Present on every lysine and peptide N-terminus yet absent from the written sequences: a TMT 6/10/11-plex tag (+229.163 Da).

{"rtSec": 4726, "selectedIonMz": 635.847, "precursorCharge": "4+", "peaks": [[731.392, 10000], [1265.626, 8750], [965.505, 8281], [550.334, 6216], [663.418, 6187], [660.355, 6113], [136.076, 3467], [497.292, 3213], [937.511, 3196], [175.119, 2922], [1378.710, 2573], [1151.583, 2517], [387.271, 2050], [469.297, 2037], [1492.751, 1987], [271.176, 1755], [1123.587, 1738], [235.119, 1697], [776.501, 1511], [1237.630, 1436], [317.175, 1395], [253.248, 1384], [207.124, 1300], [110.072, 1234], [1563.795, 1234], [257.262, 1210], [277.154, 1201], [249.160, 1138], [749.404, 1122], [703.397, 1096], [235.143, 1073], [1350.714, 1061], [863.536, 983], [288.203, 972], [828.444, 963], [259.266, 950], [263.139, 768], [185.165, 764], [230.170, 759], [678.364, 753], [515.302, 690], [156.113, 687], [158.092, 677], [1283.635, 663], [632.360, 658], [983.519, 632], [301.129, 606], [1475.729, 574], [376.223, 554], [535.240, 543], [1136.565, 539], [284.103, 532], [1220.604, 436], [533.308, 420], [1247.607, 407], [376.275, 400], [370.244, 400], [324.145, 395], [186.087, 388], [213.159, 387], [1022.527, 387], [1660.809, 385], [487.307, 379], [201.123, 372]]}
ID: N[-17.0265]GIYAPHWNINANSLLYVIR (medium)
Precursor neutral mass: 2539.359 Da
Matched peaks: 175.119 = y1, 288.203 = y2, 387.271 = y3, 550.334 = y4, 663.418 = y5, 776.501 = y6, 863.536 = y7, 497.292 = b3, 660.355 = b4, 731.392 = b5, 828.444 = b6, 965.505 = b7, 1151.583 = b8, 1265.626 = b9, 1378.710 = b10, 1492.751 = b11, 1563.795 = b12, 158.092 = y1-NH3, 271.176 = y2-NH3, 370.244 = y3-NH3, 533.308 = y4-NH3, 1247.607 = b9-H2O, 1475.729 = b11-NH3, 1660.809 = b13-NH3, 469.297 = a3, 632.360 = a4, 703.397 = a5, 937.511 = a7, 1123.587 = a8, 1237.630 = a9, 1350.714 = a10, 185.165 = int VI-CO, 186.087 = int NA, 201.123 = int SL, 207.124 = int PH-CO, 213.159 = int VI, 235.119 = int PH, 235.143 = int YV-CO, 249.160 = int IY-CO, 263.139 = int YV, 277.154 = int IY, 301.129 = int WN, 324.145 = int HW, 376.223 = int LYV, 535.240 = int PHWN, 110.072 = Imm-H, 136.076 = Imm-Y, 230.170 = cleaved tag

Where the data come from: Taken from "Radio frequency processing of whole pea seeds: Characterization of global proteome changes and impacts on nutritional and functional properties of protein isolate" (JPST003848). This sample is of Lathyrus oleraceus subsp. oleraceus origin. Sample details: material: seed protein isolate. The proteins had been digested by trypsin. Recorded on Q Exactive.